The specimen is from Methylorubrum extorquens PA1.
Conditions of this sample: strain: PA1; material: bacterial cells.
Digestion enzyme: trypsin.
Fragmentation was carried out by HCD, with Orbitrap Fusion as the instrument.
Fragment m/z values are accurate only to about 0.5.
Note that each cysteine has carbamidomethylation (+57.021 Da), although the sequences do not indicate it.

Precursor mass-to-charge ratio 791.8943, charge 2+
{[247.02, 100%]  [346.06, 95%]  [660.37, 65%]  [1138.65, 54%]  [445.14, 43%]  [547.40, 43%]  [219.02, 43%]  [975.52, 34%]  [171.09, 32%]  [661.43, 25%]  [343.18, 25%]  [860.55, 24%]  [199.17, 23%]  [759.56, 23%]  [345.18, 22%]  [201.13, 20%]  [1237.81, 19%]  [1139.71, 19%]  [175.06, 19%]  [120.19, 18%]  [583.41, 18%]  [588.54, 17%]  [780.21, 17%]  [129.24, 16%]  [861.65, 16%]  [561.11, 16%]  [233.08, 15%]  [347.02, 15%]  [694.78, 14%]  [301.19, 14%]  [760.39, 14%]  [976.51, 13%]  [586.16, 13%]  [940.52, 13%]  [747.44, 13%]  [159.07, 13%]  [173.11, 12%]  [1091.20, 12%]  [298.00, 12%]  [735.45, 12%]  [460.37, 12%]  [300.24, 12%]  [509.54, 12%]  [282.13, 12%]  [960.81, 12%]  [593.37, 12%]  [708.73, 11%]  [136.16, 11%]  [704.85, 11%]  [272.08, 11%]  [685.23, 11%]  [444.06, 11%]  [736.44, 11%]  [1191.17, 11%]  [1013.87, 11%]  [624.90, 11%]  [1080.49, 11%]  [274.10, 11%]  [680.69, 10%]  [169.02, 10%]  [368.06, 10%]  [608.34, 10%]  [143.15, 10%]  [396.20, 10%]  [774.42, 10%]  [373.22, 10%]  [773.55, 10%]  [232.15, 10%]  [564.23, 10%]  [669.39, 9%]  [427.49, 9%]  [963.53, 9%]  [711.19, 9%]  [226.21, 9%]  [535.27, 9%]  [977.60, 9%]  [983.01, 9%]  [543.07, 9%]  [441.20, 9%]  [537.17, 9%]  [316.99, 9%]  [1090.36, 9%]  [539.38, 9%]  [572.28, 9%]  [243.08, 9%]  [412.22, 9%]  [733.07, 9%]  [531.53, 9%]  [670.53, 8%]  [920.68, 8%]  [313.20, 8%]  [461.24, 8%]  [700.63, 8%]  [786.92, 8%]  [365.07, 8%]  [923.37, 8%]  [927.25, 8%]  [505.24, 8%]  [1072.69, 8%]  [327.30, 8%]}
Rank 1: DMVVYDTVLSDAVR
Est. probability: 99%
Modified residues: none
Monoisotopic mass: 1581.7709 Da
Explained intensity: 45%
Observed mass: 1581.774 Da
Residues whose order the peaks leave open: D1-M2
Ions assigned: imm Y (136.16) | y1 (175.06) | a2 (219.02) | b2 (247.02) | y2 (274.10) | y3-18 (327.30) | y3 (345.18) | b3 (346.06) | b4 (445.14) | y4 (460.37) | y5 (547.40) | b5 (608.34) | y6 (660.37) | y6 isotope (661.43) | y7 (759.56) | y7 isotope (760.39) | y8 (860.55) | y8 isotope (861.65) | b8 (923.37) | y9 (975.52) | y9 isotope (976.51) | y10 (1138.65) | y10 isotope (1139.71) | y11 (1237.81)